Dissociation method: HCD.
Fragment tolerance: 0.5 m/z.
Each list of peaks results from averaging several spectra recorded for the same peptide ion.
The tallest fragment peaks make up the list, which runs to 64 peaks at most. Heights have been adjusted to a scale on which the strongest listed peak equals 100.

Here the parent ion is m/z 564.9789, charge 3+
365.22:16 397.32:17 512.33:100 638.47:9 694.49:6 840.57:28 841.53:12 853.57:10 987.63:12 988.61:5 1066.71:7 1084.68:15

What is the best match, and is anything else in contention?
1. HLNFPPFTTQIHLK (almost certain)

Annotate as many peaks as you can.
b4	512.33
y7	840.57
y3	397.32
b3	365.22
y9	1084.68
y7 isotope	841.53
y8	987.63
b7	853.57
y5	638.47
y9-H2O	1066.71
y8 isotope	988.61